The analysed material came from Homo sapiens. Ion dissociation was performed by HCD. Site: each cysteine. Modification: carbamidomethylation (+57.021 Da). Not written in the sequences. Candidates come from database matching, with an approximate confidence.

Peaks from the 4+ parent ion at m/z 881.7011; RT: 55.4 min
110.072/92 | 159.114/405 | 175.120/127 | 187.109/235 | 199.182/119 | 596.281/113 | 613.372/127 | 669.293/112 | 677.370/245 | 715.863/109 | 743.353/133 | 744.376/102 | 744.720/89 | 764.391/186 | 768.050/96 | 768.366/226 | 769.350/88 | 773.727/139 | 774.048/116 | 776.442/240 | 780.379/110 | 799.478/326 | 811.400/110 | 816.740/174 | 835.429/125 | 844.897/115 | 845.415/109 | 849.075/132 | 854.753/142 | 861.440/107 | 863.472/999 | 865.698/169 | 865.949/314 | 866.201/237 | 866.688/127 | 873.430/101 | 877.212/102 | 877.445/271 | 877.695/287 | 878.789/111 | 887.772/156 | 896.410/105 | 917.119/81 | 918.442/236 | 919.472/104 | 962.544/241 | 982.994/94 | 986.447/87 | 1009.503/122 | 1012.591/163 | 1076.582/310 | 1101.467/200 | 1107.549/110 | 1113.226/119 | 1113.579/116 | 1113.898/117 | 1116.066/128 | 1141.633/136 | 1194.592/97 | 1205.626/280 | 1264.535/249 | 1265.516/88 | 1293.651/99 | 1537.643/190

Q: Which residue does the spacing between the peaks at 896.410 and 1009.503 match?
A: The distance between the peaks is 113.093, which fits the residue mass of leucine or isoleucine (L/I), 113.084.

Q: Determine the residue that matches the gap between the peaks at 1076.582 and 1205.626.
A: With a residue mass of 129.043, glutamate (E) matches the gap of 129.044.

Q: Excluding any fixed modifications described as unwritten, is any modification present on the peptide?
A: Yes, the peptide carries oxidation on M27.

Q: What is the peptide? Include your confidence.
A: SVEDTHVQIGQVHEEFKQNIENVSVEM[+15.9949]LLR
Confidence in the match: near certain

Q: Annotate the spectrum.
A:
y7	863.472
a2	159.114
y7-CH4SO	799.478
precursor-CH4SO(4+) M+1	865.949
y9	1076.582
precursor-NH3(4+) M+1	877.695
y10	1205.626
precursor-NH3(4+)	877.445
y5	677.370
y8	962.544
y6	776.442
precursor-CH4SO(4+) M+2	866.201
b16(2+)	918.442
b2	187.109
b7	768.366
b21(3+)	816.740
precursor-CH4SO(4+)	865.698
y9-CH4SO	1012.591
b23(3+)	887.772
b22(3+)	854.753
b20(3+)	773.727
y10-CH4SO	1141.633
y18(2+)	1116.066
y5-CH4SO	613.372
y1	175.120
b9	1009.503
y28(3+)	1113.226
b15(2+)	844.897
b6	669.293
y18-NH3(2+)	1107.549
b14(2+)	780.379
b13(2+)	715.863
b8	896.410
y23(3+)	919.472
y18(3+)	744.376
precursor-H2O(4+)	877.212
b12	1293.651
b11	1194.592
Imm-H	110.072

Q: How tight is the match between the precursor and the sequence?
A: The theoretical m/z is 881.6926, which gives an error of +9.6 ppm.

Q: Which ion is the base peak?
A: m/z: 863.472 | Ion: y7 | Description: the last 7 residues (SVEMLLR), charge 1+